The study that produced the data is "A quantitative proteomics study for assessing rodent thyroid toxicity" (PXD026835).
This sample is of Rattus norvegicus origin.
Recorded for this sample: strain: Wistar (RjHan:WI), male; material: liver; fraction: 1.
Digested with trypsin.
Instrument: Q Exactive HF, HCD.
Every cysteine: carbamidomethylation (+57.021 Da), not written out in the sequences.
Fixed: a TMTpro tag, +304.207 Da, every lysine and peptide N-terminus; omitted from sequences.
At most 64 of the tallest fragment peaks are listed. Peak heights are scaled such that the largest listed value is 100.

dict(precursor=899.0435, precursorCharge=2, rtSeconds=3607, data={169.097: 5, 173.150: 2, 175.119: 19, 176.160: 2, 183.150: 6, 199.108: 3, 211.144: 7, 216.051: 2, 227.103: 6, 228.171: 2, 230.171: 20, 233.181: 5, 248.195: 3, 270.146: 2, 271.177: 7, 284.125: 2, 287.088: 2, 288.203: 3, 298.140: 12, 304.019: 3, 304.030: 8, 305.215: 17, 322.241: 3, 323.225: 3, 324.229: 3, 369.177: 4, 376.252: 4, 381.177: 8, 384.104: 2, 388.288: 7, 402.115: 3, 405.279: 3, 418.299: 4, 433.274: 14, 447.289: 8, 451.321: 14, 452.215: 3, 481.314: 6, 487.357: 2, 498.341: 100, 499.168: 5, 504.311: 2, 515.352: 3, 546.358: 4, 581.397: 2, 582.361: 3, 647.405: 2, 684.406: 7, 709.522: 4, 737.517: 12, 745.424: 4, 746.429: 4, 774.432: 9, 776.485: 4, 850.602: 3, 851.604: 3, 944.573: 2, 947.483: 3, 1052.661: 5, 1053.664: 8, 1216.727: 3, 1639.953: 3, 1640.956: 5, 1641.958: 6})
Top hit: KISDYMK
Certainty: probable
PTMs: only the fixed ones | Calculated mass: 1796.0688 Da | Precursor error: +2.0 ppm | Bonds covered: 5 of 6 | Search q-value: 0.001 | Measured neutral mass: 1796.072 Da | Order not shown by the fragments: S3-D4
Marked peaks:
- 305.215: whole tag
- 451.321: y1
- 582.361: y2
- 709.522: a1
- 737.517: b1
- 745.424: y3
- 850.602: b2
- 851.604: b2 isotope
- 947.483: y5
- 1052.661: b4